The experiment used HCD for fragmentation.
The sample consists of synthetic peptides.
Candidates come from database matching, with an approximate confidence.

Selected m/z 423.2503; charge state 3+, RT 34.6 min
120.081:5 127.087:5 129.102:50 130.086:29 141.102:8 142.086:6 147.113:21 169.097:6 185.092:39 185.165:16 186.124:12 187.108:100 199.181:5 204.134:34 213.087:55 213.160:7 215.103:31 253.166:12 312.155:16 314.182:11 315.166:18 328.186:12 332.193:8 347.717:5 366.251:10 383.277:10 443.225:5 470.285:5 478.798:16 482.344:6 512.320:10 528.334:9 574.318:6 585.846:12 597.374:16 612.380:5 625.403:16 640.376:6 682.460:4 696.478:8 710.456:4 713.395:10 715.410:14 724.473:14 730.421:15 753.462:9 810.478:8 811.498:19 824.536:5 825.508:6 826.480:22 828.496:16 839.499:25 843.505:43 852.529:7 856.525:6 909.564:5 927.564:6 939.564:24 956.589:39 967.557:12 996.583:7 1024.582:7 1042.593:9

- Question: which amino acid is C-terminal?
  Lysine [K].

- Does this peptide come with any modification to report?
  No.

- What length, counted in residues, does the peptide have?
  Residues: 11.

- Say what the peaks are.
  y1+ +K = 147.113, y2+ +G = 204.134, y3+ +Q = 332.193, y5+ +LE = 574.318, y6+ +R = 730.421, y7+ +L = 843.505, y8+ +I = 956.589, y8++ = 478.798, y9++ +V = 528.334, y10++ +D = 585.846, b2+ +PD = 213.087, b3+ +V = 312.155, b6++ +ILR = 347.717, y1-H2O+ = 129.102, y1-NH3+ = 130.086, y2-H2O+ = 186.124, y2-NH3+ = 187.108, y3-H2O+ = 314.182, y3-NH3+ = 315.166, y4-H2O+ = 443.225, y6-NH3+ = 713.395, y7-NH3+ = 826.480, y8-NH3+ = 939.564, y8-NH3++ = 470.285, a2+ = 185.092, VI-CO internal = 185.165, VI internal = 213.160, DV internal = 215.103, DVI internal = 328.186, ILR internal = 383.277, VILR internal = 482.344, LRLE internal = 512.320

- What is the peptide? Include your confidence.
  PDVILRLEQGK
Posterior probability: 99%
Also possible: n/a

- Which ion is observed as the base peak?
  At m/z 187.108: y2-NH3+, corresponding to the last 2 residues (GK), charge 1+ after loss of ammonia.

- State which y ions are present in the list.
  y1, y2, y3, y5, y6, y7, y8, y9 and y10.

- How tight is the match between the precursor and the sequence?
  Calc. m/z 423.2505, error -0.4 ppm.